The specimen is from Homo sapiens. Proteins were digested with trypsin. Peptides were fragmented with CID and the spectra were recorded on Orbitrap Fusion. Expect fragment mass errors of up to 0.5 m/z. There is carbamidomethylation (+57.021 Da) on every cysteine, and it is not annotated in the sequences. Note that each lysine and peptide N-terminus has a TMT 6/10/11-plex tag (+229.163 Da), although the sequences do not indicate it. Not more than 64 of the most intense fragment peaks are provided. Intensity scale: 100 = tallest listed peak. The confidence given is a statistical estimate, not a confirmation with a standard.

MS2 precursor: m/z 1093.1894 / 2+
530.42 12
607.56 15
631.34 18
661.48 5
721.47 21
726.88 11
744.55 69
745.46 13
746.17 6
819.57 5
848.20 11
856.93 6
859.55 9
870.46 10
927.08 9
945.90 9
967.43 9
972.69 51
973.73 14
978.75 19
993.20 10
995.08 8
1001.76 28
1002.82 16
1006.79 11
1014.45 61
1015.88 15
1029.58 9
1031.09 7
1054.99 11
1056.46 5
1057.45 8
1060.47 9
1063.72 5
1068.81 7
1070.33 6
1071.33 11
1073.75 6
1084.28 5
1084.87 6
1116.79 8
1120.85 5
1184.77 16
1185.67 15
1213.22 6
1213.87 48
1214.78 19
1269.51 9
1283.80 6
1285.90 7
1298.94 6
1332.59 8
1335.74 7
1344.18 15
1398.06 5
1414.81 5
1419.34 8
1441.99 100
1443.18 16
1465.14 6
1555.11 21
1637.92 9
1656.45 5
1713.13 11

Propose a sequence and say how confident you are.
GKKPDIDITGPK [very strong]

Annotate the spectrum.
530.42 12 y3
607.56 15 n/a
631.34 18 y4
661.48 5 n/a
721.47 21 n/a
726.88 11 n/a
744.55 69 y5
745.46 13 y5 M+1
746.17 6 n/a
819.57 5 n/a
848.20 11 n/a
856.93 6 n/a
859.55 9 y6
870.46 10 n/a
927.08 9 n/a
945.90 9 n/a
967.43 9 n/a
972.69 51 y7
973.73 14 n/a
978.75 19 n/a
993.20 10 n/a
995.08 8 n/a
1001.76 28 b3
1002.82 16 b3 M+1
1006.79 11 n/a
1014.45 61 n/a
1015.88 15 n/a
1029.58 9 n/a
1031.09 7 n/a
1054.99 11 n/a
1056.46 5 n/a
1057.45 8 n/a
1060.47 9 n/a
1063.72 5 n/a
1068.81 7 n/a
1070.33 6 n/a
1071.33 11 n/a
1073.75 6 n/a
1084.28 5 parent-H2O^2+
1084.87 6 n/a
1116.79 8 n/a
1120.85 5 n/a
1184.77 16 y9
1185.67 15 y9 M+1
1213.22 6 n/a
1213.87 48 b5
1214.78 19 b5 M+1
1269.51 9 n/a
1283.80 6 n/a
1285.90 7 n/a
1298.94 6 a6
1332.59 8 n/a
1335.74 7 n/a
1344.18 15 n/a
1398.06 5 n/a
1414.81 5 n/a
1419.34 8 n/a
1441.99 100 b7
1443.18 16 b7 M+1
1465.14 6 n/a
1555.11 21 b8
1637.92 9 n/a
1656.45 5 n/a
1713.13 11 b10

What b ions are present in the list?
b3, b5, b7, b8 and b10.

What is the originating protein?
Neuroblast differentiation-associated protein AHNAK (AHNAK, Q09666), residues 3373 to 3384.